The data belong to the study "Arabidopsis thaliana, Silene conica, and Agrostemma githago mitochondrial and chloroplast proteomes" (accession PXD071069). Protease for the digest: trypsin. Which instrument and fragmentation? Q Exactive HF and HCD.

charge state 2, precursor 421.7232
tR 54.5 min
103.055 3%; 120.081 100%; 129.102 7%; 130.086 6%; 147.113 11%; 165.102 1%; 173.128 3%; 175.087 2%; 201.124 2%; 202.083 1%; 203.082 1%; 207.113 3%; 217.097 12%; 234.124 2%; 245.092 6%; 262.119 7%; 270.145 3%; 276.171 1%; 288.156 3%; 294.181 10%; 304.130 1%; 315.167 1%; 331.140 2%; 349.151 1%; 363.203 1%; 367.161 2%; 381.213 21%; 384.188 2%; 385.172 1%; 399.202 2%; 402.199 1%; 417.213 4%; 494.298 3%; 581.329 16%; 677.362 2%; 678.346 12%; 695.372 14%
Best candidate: FNSISFK
Est. probability: 99%
Not ruled out: none in contention
Bond coverage: 6 of 6
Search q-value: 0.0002
Residues whose order the peaks leave open: none
Fragment ions: immonium F (120.08); y_1-18 (129.10); y_1-17 (130.09); y_1 (147.11); int(SI-28) (173.13); int(SI) (201.12); int(NS) (202.08); a_2 (234.12); b_2-17 (245.09); b_2 (262.12); int(SIS-18) (270.15); y_2-18 (276.17); int(SIS) (288.16); y_2 (294.18); int(NSI) (315.17); b_3-18 (331.14); b_3 (349.15); y_3-18 (363.20); y_3 (381.21); int(NSIS) (402.20); y_4 (494.30); y_5 (581.33); y_6-18 (677.36); y_6-17 (678.35); y_6 (695.37)